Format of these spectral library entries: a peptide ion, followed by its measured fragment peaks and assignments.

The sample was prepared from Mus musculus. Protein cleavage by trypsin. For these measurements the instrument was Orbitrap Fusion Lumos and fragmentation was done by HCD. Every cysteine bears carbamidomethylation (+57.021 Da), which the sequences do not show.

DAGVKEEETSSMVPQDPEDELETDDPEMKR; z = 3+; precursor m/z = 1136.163
175.118 14 y1
187.072 4 b2
198.123 5 int PQ-CO
226.118 12 int PQ
227.102 5 int PE
244.093 15 b3
315.168 5 a4
324.118 7
341.145 38 int PQD
342.133 10
343.160 7 b4
434.254 9 y3
471.172 11 int PEDE
505.727 4
506.229 5
584.253 4 int PEDEL
586.201 4
600.301 6 b6
630.292 12
638.296 5
643.322 4 y5-NH3
660.223 4
660.350 100 y5
682.269 6 int PQDPED
713.297 4 int PEDELE
729.343 6 b7
765.422 4
773.357 4
775.374 18 y6
811.314 6
852.373 10 b16²⁺
852.875 14 b16²⁺ iso1
858.381 10 b8
890.405 7 y7
896.401 4
923.403 4
924.389 4
959.440 5 b9
991.447 19 y8
1004.437 5
1021.447 10
1022.449 15 y17²⁺
1028.459 5 b10-H2O
1044.389 5
1046.466 5 b10
1054.444 4
1099.478 4
1115.484 10 b11-H2O
1120.495 14 y9
1133.488 8 b11
1177.528 4
1233.569 10 y10
1246.532 5 b12-H2O
1264.525 6 b12
1345.573 6 b13-H2O
1362.618 9 y11
1363.604 22 b13
1384.524 4
1477.641 5 y12
1478.635 6 y12 iso1
1513.647 4
1703.736 17 b16
1704.739 26 b16 iso1
1818.737 4 y15
P(correct): 99%